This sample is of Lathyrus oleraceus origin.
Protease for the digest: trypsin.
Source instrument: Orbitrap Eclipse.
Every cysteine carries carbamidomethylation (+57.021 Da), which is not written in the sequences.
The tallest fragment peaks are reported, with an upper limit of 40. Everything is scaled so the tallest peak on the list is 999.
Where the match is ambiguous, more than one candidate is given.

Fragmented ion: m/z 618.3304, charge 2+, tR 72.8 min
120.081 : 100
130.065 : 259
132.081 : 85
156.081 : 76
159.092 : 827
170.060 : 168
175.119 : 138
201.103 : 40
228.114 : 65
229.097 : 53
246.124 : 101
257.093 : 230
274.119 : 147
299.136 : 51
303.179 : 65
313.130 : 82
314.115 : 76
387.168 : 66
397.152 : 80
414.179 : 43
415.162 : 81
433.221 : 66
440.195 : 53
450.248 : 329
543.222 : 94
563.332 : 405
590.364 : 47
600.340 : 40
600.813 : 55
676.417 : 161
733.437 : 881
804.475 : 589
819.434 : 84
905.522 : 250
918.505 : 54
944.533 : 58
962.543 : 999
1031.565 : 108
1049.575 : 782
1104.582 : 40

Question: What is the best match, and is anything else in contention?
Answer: WSGTAGLIFQR
Estimated probability: 0.99
Runners-up: -

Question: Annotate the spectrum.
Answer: 120.081 [immonium F] | 159.092 [immonium W] | 175.119 [y1] | 246.124 [a2] | 274.119 [b2] | 303.179 [y2] | 313.130 [b3-H2O] | 414.179 [b4-H2O] | 433.221 [y3-NH3] | 450.248 [y3] | 563.332 [y4] | 676.417 [y5] | 733.437 [y6] | 804.475 [y7] | 905.522 [y8] | 944.533 [y9-H2O] | 962.543 [y9] | 1031.565 [y10-H2O] | 1049.575 [y10]

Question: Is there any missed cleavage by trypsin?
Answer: No site was missed.

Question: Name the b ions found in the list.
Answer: b2.

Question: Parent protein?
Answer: Outer envelope protein 80, chloroplastic (Fragments) (OEP80, P0C891, Pisum sativum), residues 85 to 95 (not unique: other genes encoding it, 1).

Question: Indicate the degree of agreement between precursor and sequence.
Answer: The calculated m/z is 618.3302, so the error is +0.3 ppm.